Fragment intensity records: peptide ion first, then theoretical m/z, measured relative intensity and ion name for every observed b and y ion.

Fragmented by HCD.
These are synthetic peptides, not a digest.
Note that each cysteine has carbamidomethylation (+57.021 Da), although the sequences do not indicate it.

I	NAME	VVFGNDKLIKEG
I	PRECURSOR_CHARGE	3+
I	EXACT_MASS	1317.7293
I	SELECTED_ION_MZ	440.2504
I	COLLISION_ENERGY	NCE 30
mz | INTENSITY | Annotation
---: | ---: | ---:
199.144 | 30 | b2
205.082 | 7 | y2
333.177 | 38 | y3
344.224 | 2 | y6++
401.737 | 2 | y7++
446.261 | 9 | y4
458.759 | 12 | y8++
487.269 | 32 | y9++
559.345 | 8 | y5
560.803 | 100 | y10++
610.338 | 18 | y11++
687.440 | 7 | y6
802.467 | 5 | y7
916.510 | 8 | y8
973.531 | 15 | y9
1120.600 | 2 | y10

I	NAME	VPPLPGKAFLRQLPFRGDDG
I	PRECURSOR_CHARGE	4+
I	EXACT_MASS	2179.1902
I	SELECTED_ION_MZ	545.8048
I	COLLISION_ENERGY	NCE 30
mz | INTENSITY | Annotation
---: | ---: | ---:
191.066 | 3 | y2
197.128 | 21 | b2
382.172 | 4 | y7++
407.265 | 1 | b4
473.294 | 1 | b13+++
540.627 | 3 | y14+++
591.985 | 100 | y16+++
629.679 | 11 | y17+++
637.336 | 7 | y11++
662.030 | 55 | y18+++
694.381 | 83 | y19+++
710.870 | 13 | y12++
746.389 | 24 | y13++
763.337 | 9 | y7
810.436 | 3 | y14++
838.947 | 9 | y15++
887.473 | 95 | y16++
944.015 | 4 | y17++
992.542 | 4 | y18++

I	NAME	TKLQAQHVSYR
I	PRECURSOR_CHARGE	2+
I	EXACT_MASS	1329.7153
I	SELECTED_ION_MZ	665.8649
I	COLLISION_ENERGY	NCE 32
mz | INTENSITY | Annotation
---: | ---: | ---:
175.119 | 60 | y1
230.150 | 60 | b2
343.234 | 40 | b3
425.214 | 27 | y3
494.752 | 20 | y8++
524.283 | 27 | y4
551.294 | 67 | y9++
615.341 | 40 | y10++
661.342 | 47 | y5
789.400 | 53 | y6
807.447 | 13 | b7
860.437 | 93 | y7
988.496 | 100 | y8
1101.580 | 93 | y9

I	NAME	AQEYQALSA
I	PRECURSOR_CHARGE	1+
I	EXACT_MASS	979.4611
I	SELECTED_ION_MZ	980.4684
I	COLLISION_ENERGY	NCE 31
mz | INTENSITY | Annotation
---: | ---: | ---:
177.087 | 9 | y2
200.103 | 100 | b2
290.171 | 7 | y3
329.146 | 100 | b3
489.267 | 5 | y5
492.209 | 58 | b4
620.267 | 18 | b5
691.305 | 41 | b6
804.389 | 9 | b7
891.421 | 5 | b8

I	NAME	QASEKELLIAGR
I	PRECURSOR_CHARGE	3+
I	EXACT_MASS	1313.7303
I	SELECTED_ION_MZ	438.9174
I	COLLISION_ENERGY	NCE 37
mz | INTENSITY | Annotation
---: | ---: | ---:
175.119 | 31 | y1
200.103 | 3 | b2
208.634 | 2 | y4++
232.140 | 14 | y2
303.178 | 83 | y3
416.262 | 100 | y4
450.287 | 1 | y8++
529.346 | 43 | y5
642.430 | 20 | y6
771.472 | 13 | y7
786.399 | 1 | b7
899.567 | 4 | y8

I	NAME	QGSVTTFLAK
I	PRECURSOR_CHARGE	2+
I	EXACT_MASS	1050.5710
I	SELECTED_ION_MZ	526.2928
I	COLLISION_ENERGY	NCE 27
mz | INTENSITY | Annotation
---: | ---: | ---:
147.113 | 16 | y1
186.087 | 10 | b2
218.150 | 22 | y2
273.119 | 4 | b3
331.234 | 11 | y3
340.703 | 2 | y6++
390.237 | 3 | y7++
478.302 | 14 | y4
579.350 | 43 | y5
680.398 | 100 | y6
779.466 | 12 | y7
866.498 | 17 | y8
905.473 | 2 | b9
923.520 | 13 | y9

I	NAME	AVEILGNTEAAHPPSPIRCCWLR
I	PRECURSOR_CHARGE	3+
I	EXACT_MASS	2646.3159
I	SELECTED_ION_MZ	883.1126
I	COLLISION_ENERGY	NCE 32
mz | INTENSITY | Annotation
---: | ---: | ---:
171.113 | 27 | b2
175.119 | 11 | y1
300.155 | 40 | b3
413.239 | 11 | b4
721.363 | 41 | y11++
789.893 | 17 | y12++
825.411 | 4 | y13++
860.930 | 17 | y14++
925.451 | 15 | y15++
975.975 | 18 | y16++
1007.512 | 4 | b19++
1032.996 | 18 | y17++
1061.507 | 100 | y18++
1118.049 | 53 | y19++
1174.591 | 15 | y20++
1239.112 | 14 | y21++
1441.719 | 4 | y11

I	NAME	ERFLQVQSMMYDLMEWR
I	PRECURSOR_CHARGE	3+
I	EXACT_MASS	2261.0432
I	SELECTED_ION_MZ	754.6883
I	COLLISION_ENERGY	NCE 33
mz | INTENSITY | Annotation
---: | ---: | ---:
175.119 | 39 | y1
286.151 | 6 | b2
311.144 | 6 | y4++
337.685 | 10 | b5++
361.198 | 49 | y2
387.219 | 8 | b6++
451.248 | 4 | b7++
490.241 | 39 | y3
494.764 | 17 | b8++
546.303 | 20 | b4
621.281 | 62 | y4
674.362 | 73 | b5
734.365 | 68 | y5
773.430 | 42 | b6
849.392 | 82 | y6
901.489 | 23 | b7
988.521 | 37 | b8
1012.456 | 100 | y7
1119.562 | 38 | b9
1143.496 | 55 | y8
1250.602 | 17 | b10
1274.537 | 11 | y9
1361.569 | 30 | y10

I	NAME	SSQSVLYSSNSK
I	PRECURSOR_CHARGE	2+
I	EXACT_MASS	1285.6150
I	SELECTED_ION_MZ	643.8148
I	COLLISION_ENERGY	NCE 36
mz | INTENSITY | Annotation
---: | ---: | ---:
147.113 | 9 | y1
175.071 | 16 | b2
234.145 | 22 | y2
303.130 | 14 | b3
343.161 | 5 | y6++
348.188 | 27 | y3
390.162 | 17 | b4
435.220 | 41 | y4
489.230 | 3 | b5
522.252 | 85 | y5
602.314 | 1 | b6
685.315 | 92 | y6
798.399 | 100 | y7
897.468 | 25 | y8
984.500 | 41 | y9
1112.558 | 2 | y10

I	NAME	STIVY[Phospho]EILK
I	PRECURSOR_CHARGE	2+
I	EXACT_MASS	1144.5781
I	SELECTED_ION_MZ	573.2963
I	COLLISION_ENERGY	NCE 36
mz | INTENSITY | Annotation
---: | ---: | ---:
147.113 | 18 | y1
189.087 | 31 | b2
260.197 | 23 | y2
302.171 | 4 | b3
373.281 | 14 | y3
422.714 | 4 | y6++
479.256 | 4 | y7++
502.324 | 10 | y4
745.353 | 76 | y5
844.422 | 100 | y6
957.506 | 35 | y7

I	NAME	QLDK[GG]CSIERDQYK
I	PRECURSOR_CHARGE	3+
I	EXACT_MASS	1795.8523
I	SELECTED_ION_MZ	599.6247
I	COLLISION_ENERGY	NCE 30
mz | INTENSITY | Annotation
---: | ---: | ---:
147.113 | 60 | y1
242.150 | 5 | b2
310.176 | 16 | y2
355.185 | 5 | y5++
357.177 | 6 | b3
438.235 | 13 | y3
476.248 | 7 | y7++
519.764 | 30 | y8++
599.315 | 65 | b4
599.780 | 100 | y9++
709.363 | 6 | y5
720.849 | 29 | y10++
778.362 | 64 | y11++
825.881 | 11 | b12++
834.904 | 20 | y12++
838.405 | 14 | y6
1038.521 | 10 | y8